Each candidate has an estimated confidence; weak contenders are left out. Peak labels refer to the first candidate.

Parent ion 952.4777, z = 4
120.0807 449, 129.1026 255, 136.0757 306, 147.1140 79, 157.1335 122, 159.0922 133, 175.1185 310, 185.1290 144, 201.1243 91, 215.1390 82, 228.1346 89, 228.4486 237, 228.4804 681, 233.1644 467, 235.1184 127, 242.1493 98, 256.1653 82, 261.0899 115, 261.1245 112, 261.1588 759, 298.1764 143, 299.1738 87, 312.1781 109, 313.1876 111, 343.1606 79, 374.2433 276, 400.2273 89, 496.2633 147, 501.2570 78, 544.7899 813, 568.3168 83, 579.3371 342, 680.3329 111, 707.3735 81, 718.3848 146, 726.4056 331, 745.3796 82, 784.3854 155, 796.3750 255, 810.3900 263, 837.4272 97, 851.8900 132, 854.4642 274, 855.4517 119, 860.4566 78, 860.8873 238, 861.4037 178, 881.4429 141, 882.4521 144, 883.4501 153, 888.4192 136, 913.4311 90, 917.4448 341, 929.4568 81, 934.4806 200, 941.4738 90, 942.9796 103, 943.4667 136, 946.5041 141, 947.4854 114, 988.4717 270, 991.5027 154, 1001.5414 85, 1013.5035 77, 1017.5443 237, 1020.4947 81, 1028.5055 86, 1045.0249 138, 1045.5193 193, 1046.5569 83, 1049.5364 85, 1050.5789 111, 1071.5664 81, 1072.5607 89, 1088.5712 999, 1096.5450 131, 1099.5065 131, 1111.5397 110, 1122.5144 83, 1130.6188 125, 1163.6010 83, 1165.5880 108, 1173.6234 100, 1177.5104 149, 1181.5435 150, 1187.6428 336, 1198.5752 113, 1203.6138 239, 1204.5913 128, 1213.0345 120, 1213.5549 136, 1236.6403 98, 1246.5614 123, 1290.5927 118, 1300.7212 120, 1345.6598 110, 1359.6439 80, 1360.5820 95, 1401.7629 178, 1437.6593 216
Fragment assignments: [(175.1185, "y(1) +R"), (312.1781, "y(2) +H"), (579.3371, "y(5) +PAV"), (726.4056, "y(6) +F"), (854.4642, "y(7) +Q"), (991.5027, "y(8) +H"), (496.2633, "y(8)^2+"), (1088.5712, "y(9) +P"), (544.7899, "y(9)^2+"), (1203.6138, "y(10) +D"), (796.3750, "y(14)^2+"), (860.8873, "y(15)^2+ +E"), (917.4448, "y(16)^2+ +L"), (988.4717, "y(18)^2+ +AA"), (1045.0249, "y(19)^2+ +L"), (261.1588, "b(2) +LF"), (374.2433, "b(3) +L"), (707.3735, "b(6) +FGE"), (1020.4947, "b(9) +EPS"), (810.3900, "b(14)^2+"), (837.4272, "y(7)-NH3"), (1071.5664, "y(9)-NH3"), (851.8900, "y(15)-H2O^2+"), (680.3329, "b(12)-NH3^2+"), (942.9796, "b(17)-H2O^2+"), (943.4667, "b(17)-NH3^2+"), (233.1644, "a(2)"), (157.1335, "int. LA-CO"), (185.1290, "int. LA"), (235.1184, "int. PH"), (256.1653, "int. LAA"), (313.1876, "int. PSK"), (343.1606, "int. QDV"), (120.0807, "immonium F"), (1045.5193, "y(19)^2+ isotope"), (1072.5607, "y(9)-NH3 isotope")]
Candidate: LFLFGEEPSKLDQDVLAALECADVDPHQFPAVHR (prob. 99%)
Modified residues: none
Chemical formula: C172H260N44O52S
Calculated monoisotopic mass: 3805.8774 Da
Cleavages seen: 18 of 33
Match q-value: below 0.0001
Protein's organism: Homo sapiens
Precursor neutral mass: 3805.882 Da

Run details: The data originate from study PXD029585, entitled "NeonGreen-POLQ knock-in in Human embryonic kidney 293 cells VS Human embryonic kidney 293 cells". Species sampled: Homo sapiens. Sample details: strain: HEK-293T; material: nuclear extract; extract: mNeonGreen-Trap immunoprecipitation. The digestion used trypsin. The measurements used Orbitrap Exploris 480 as the mass spectrometer and HCD for fragmentation.